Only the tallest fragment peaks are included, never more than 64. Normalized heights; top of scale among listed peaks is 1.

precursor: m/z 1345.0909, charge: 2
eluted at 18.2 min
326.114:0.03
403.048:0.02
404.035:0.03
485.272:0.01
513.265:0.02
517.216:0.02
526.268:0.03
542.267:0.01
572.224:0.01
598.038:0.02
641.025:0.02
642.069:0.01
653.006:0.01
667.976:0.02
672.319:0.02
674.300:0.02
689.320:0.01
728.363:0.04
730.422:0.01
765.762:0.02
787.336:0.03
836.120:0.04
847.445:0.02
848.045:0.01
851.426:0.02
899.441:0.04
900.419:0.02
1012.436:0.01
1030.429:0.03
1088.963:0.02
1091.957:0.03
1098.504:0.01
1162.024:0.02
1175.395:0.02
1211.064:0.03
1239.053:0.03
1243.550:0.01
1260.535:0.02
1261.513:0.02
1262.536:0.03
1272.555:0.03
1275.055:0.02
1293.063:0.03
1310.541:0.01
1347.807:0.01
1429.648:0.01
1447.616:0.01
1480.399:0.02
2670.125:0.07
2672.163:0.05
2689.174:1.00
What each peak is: 485.272 [a5] | 513.265 [b5] | 572.224 [y5] | 728.363 [b7] | 787.336 [y7] | 1012.436 [y9-H2O] | 1030.429 [y9] | 1088.963 [y20++] | 1243.550 [b12] | 1260.535 [y11] | 1429.648 [b14] | 2689.174 [precursor]
Matches:
1. VDNALQSGNSQESVTEQDSKDSTYS (90%)
Modified residues: none | Elemental formula: C107H169N31O50 | Monoisotopic mass: 2688.1635 Da | Matched intensity: 58% | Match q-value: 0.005 | Termini: one end was not made by the enzyme | Residues the ladder does not order: V1-L5, Q6-S7, G8-E12, S13-V14, T15-E16, Q17-D18, S19-K20, D21-S25

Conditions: Protease used: trypsin. Instrument = Q Exactive.